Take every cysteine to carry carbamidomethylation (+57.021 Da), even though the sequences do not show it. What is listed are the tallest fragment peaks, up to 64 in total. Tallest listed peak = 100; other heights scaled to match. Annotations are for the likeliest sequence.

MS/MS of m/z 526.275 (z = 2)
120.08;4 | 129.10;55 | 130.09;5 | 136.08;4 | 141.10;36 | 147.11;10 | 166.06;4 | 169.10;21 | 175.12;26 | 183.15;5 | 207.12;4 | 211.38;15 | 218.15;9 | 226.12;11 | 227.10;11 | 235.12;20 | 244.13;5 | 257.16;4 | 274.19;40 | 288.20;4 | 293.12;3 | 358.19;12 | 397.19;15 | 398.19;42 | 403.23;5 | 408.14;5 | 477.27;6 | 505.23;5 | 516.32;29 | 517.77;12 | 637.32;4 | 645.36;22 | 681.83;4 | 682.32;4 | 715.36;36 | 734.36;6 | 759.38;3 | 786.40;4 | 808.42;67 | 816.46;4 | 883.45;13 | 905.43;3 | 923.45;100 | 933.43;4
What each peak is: y1+ +R 175.12 | y2+ +V 274.19 | y3+ +E 403.23 | y4+ +I 516.32 | y5+ +E 645.36 | y6+ +Y 808.42 | y7+ +D 923.45 | b2+ +KD 244.13 | y2-NH3+ 257.16 | y7-H2O+ 905.43 | b2-H2O+ 226.12 | b2-NH3+ 227.10 | prec-NH3++ 517.77 | YE internal 293.12 | DYE internal 408.14 | Imm-Y 136.08
Candidate peptides: {"KDYEIEVR": 0.99}
Modified residues: none | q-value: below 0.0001 | Taxon: Brucella abortus | Precursor neutral mass: 1050.535 Da

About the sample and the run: Derived from Brucella abortus. Sample conditions: strain: 104-M; material: cells. Cleavage enzyme: trypsin. The mass spectrometer used for acquisition was Q Exactive.